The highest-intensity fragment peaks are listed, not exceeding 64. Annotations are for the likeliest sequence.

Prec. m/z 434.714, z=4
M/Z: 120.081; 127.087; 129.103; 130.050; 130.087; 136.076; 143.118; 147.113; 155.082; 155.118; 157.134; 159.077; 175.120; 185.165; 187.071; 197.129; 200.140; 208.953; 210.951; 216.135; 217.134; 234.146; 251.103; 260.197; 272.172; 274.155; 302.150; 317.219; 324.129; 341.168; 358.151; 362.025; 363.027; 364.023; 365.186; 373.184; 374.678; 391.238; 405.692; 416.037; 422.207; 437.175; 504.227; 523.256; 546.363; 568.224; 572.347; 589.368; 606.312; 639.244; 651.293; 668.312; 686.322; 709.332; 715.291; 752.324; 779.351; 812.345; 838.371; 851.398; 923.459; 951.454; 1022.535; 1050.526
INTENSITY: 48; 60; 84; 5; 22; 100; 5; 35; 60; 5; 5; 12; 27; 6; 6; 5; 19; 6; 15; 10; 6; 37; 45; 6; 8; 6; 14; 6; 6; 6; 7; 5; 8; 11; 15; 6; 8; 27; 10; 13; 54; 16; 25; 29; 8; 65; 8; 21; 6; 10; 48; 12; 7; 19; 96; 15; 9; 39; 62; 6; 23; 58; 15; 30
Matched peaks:
147.11 → y1
234.15 → y2
365.19 → y3
422.21 → y4
523.26 → y5
686.32 → y6
200.14 → b2
709.33 → b7
838.37 → b8
951.45 → b9
1050.53 → b10
129.10 → y1-H2O
130.09 → y1-NH3
216.14 → y2-H2O
668.31 → y6-H2O
923.46 → a9
1022.54 → a10
324.13 → int(EGH)
136.08 → imm(Y)
Interpretation: AKDAEGHELVYTGMSK
Assignment confidence: 0.99
Modified residues: none; Theoretical neutral mass: 1734.8247 Da; Matched intensity: 43%; Backbone bonds with an ion: 10 of 15; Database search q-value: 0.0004; Neutral mass: 1734.827 Da

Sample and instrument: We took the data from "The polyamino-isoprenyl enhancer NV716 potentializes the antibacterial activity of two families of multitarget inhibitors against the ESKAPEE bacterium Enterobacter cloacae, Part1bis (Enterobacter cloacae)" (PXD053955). Sampled organism(s): Enterobacter cloacae. Recorded for this sample: strain: ATCC 23355; material: cell lysate; extract: streptavidin enrichment of click-labelled proteins. The protease here was trypsin. Data were collected on Q Exactive Plus. The software merged each recognised isotope cluster into one peak at charge 1.